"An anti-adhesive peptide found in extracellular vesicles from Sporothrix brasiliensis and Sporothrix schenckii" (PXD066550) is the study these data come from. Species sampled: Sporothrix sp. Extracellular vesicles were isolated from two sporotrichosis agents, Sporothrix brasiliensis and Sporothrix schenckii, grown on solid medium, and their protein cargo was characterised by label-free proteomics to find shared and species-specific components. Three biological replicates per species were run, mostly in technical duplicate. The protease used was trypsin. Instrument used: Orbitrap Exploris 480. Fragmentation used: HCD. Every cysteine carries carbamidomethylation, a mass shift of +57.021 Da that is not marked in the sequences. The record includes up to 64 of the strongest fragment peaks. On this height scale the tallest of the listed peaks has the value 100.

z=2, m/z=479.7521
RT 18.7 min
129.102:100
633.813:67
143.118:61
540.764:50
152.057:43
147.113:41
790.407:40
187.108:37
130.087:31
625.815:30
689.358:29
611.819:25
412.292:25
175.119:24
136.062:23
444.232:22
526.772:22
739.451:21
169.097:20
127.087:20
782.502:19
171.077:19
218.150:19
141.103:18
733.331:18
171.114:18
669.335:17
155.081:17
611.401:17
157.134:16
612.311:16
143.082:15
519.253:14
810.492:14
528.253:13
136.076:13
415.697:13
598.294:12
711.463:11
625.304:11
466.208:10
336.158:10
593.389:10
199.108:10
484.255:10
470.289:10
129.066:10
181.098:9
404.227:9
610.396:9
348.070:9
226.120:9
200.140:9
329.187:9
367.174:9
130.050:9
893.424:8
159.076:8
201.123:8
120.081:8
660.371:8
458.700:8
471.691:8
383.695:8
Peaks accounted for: y1 (175.12), y3 (404.23), y4 (519.25), y6 (689.36), y7 (790.41), y8²⁺ (444.23), b2 (169.10), a2 (141.10)
Candidate: APTGLDQTR (90%)
Mods: none
Molecular formula: C39H67N13O15
Error: +1.8 ppm
Explained intensity: 14%
Bond coverage: 6 of 8
Neutral mass: 957.490 Da